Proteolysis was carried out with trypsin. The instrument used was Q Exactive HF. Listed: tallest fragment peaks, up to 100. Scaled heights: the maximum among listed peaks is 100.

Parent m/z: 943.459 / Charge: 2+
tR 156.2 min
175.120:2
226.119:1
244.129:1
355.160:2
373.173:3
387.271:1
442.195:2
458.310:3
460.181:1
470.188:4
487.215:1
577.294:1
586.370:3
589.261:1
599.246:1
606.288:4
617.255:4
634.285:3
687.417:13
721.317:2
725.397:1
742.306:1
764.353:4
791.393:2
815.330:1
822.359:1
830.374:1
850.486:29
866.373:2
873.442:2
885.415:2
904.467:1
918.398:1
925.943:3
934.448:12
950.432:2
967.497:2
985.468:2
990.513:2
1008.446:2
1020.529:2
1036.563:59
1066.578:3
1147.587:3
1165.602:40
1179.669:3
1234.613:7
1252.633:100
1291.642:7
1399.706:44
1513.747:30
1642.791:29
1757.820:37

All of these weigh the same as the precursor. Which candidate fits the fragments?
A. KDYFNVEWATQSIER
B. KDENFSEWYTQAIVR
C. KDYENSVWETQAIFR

B fits best. Matches (b and y ions) = 5 for A, 18 for B and 4 for C.

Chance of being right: 99%
Annotation: 175.120 [y1], 226.119 [b2-H2O], 244.129 [b2], 355.160 [b3-H2O], 373.173 [b3], 387.271 [y3], 458.310 [y4], 470.188 [b4-NH3], 487.215 [b4], 586.370 [y5], 606.288 [a5], 617.255 [b5-NH3], 634.285 [b5], 687.417 [y6], 721.317 [b6], 850.486 [y7], 934.448 [prec-H2O^2], 1036.563 [y8], 1147.587 [y9-H2O], 1165.602 [y9], 1252.633 [y10], 1399.706 [y11], 1513.747 [y12], 1642.791 [y13], 1757.820 [y14]